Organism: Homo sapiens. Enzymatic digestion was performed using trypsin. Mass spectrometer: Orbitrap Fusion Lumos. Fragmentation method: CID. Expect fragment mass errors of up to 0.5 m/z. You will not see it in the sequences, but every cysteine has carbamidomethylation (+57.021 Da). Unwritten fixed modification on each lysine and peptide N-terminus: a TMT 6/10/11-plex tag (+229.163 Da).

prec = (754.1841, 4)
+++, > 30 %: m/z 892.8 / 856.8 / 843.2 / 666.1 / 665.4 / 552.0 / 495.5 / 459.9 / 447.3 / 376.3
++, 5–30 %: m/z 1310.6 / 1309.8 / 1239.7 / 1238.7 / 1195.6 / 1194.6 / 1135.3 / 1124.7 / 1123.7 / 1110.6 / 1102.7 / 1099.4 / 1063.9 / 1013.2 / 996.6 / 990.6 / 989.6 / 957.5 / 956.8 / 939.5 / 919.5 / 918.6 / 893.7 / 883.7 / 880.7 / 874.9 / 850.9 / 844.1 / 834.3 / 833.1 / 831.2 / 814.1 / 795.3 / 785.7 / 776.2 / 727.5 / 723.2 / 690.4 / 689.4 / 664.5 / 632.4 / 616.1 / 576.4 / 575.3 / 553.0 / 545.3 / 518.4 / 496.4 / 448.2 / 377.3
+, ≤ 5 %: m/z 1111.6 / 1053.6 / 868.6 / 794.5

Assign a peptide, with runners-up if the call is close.
APFPLYALQVDPSTGLLIAAGGGGAAK - 99%

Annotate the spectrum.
[(552.0, "b(8)²⁺"), (665.4, "b(10)²⁺"), (495.5, "b(7)²⁺"), (843.2, "y(17)²⁺"), (447.3, "y(2)"), (376.3, "y(1)"), (892.8, "y(18)²⁺"), (459.9, "b(6)²⁺"), (956.8, "y(19)²⁺"), (785.7, "y(16)²⁺"), (575.3, "y(4)"), (632.4, "y(5)"), (989.6, "b(7)"), (518.4, "y(3)"), (689.4, "y(6)"), (1239.7, "b(24)-H2O²⁺"), (545.3, "b(3)"), (448.2, "y(2) 13C"), (883.7, "y(18)-H2O²⁺"), (576.4, "y(4) 13C"), (1102.7, "b(8)"), (377.3, "y(1) 13C"), (727.5, "a(5)"), (990.6, "b(7) 13C"), (918.6, "b(6)"), (1013.2, "y(20)²⁺"), (690.4, "y(6) 13C")]

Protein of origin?
Guanine nucleotide-exchange factor SEC12 (PREB, Q9HCU5), residues 12 to 38.